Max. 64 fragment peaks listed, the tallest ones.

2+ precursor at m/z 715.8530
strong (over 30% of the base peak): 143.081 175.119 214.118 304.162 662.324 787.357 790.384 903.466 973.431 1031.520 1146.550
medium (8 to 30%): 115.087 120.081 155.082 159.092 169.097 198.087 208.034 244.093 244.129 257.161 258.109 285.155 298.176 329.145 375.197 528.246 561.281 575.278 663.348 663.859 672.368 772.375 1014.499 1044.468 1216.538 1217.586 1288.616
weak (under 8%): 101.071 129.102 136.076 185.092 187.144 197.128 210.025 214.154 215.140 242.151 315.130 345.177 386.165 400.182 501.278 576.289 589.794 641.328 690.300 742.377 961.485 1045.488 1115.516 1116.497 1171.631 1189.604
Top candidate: AAAADQLQTWAER 99%
Modifications: none; Molecular formula: C61H95N19O21; Theoretical neutral mass: 1429.6950 Da; Mass error: -2.5 ppm; Bond coverage: 11 of 12; Source protein: Signal recognition particle receptor FtsY (ftsY, A0A9R0U7E0); Taxon: Amycolatopsis mediterranei; Observed mass: 1429.691 Da
Assignments: 101.071 -> immonium Q; 115.087 -> a2; 143.081 -> b2; 159.092 -> immonium W; 175.119 -> y1; 214.118 -> b3; 214.154 -> internal QL-28; 242.151 -> internal QL; 244.093 -> internal DQ; 257.161 -> a4; 258.109 -> internal AAD; 285.155 -> b4; 304.162 -> y2; 315.130 -> internal ADQ; 329.145 -> internal AAAD; 375.197 -> y3; 386.165 -> internal AADQ; 400.182 -> b5; 528.246 -> b6; 561.281 -> y4; 641.328 -> b7; 662.324 -> y5; 772.375 -> y6-18; 790.384 -> y6; 903.466 -> y7; 1014.499 -> y8-17; 1031.520 -> y8; 1146.550 -> y9; 1217.586 -> y10; 1288.616 -> y11
Likely interfering peptide: LTTAAWPDGVDER (2+, m/z 715.85): 215.140 -> b2; 575.278 -> y5; 690.300 -> y6; 787.357 -> y7; 973.431 -> y8; 1044.468 -> y9; 1115.516 -> y10

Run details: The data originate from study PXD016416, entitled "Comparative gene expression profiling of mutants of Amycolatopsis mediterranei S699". Organism of origin: Amycolatopsis mediterranei S699. Sample conditions: material: cells. The digest was prepared with trypsin. Instrument: Q Exactive.